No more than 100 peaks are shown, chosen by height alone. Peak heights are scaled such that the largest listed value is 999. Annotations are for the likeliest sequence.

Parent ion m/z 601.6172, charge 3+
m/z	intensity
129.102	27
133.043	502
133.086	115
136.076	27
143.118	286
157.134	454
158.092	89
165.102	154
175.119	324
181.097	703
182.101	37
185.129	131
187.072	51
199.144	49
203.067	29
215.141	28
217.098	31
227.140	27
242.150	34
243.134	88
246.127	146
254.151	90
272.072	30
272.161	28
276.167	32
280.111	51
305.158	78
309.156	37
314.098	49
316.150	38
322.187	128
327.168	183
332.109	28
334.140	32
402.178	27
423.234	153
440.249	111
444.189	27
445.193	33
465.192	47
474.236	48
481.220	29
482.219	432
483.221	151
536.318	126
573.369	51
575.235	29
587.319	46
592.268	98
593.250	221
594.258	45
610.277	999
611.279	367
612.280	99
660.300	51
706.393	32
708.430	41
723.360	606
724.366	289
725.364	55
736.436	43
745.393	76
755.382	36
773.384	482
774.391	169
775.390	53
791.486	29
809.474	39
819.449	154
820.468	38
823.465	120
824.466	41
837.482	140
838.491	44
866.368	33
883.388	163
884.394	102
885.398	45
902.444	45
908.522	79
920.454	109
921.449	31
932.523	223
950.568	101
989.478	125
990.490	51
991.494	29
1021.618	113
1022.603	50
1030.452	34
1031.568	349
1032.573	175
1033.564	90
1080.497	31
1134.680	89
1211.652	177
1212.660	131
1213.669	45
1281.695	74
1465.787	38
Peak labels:
- 133.043: immonium C(cam)
- 158.092: y1-NH3
- 175.119: y1
- 305.158: y2-NH3
- 309.156: internal-PTQ-H2O
- 322.187: y2
- 327.168: internal-PTQ
- 334.140: internal-FGE
- 402.178: internal-C(+57.02)IQ
- 440.249: b4
- 465.192: y3-NH3
- 474.236: internal-PTQF
- 482.219: y3
- 483.221: y3 13C
- 587.319: b5
- 592.268: y4-H2O
- 593.250: y4-NH3
- 594.258: y4-NH3 13C
- 610.277: y4
- 611.279: y4 13C
- 612.280: y4 13C2
- 660.300: internal-PTQFGE
- 723.360: y5
- 724.366: y5 13C
- 725.364: y5 13C2
- 745.393: a7
- 755.382: b7-H2O
- 773.384: b7
- 774.391: b7 13C
- 775.390: b7 13C2
- 866.368: y6-NH3
- 883.388: y6
- 884.394: y6 13C
- 885.398: y6 13C2
- 902.444: b8-H2O
- 920.454: b8
- 921.449: b8 13C
- 1030.452: y7
- 1080.497: b9
Proposed peptide: LPTQFGEFC(+57.02)IQC(+57.02)FR, probability 0.99
Monoisotopic mass: 1801.8280 Da; Precursor error: +1.0 ppm; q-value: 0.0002; Source protein: GTP cyclohydrolase-2 (ribA, Q9ZL42); Residues: 12-25; Taxon: Helicobacter pylori; Precursor neutral mass: 1801.830 Da

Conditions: Sample conditions: organism: Helicobacter pylori. Proteins were digested with trypsin.